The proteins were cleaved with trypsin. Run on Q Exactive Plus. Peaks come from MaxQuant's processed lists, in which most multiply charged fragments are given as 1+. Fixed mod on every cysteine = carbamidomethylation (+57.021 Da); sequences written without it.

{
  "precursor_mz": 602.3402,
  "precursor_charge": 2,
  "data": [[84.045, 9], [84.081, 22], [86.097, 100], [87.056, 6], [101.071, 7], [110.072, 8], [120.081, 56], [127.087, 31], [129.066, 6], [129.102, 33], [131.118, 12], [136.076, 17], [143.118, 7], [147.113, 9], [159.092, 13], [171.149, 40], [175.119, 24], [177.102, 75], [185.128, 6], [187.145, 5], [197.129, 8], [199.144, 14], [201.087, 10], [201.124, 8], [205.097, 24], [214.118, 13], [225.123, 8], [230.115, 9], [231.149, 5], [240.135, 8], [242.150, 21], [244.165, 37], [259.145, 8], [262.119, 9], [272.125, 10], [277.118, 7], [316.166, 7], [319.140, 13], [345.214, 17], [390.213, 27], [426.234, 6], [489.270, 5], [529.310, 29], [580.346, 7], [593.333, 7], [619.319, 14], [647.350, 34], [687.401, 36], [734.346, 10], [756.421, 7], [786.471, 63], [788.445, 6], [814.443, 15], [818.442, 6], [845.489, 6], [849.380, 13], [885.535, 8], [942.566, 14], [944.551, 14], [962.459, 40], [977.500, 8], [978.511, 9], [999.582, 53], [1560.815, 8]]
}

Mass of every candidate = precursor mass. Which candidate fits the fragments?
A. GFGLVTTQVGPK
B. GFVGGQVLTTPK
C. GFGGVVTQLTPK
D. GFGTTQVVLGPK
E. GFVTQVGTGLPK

Best fit: C

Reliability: firm, 99%
Peak labels:
- 147.113: y1
- 244.165: y2
- 345.214: y3
- 687.401: y6
- 786.471: y7
- 885.535: y8
- 942.566: y9
- 999.582: y10
- 205.097: b2
- 262.119: b3
- 319.140: b4
- 129.102: y1-H2O
- 177.102: a2
- 593.333: p-H2O 2+
- 171.149: int. VV-CO
- 199.144: int. VV
- 201.124: int. VT
- 214.118: int. GGV
- 230.115: int. TQ
- 242.150: int. QL
- 84.045: immonium Q-NH3
- 84.081: immonium K-NH3
- 86.097: immonium L/I
- 101.071: immonium Q
- 120.081: immonium F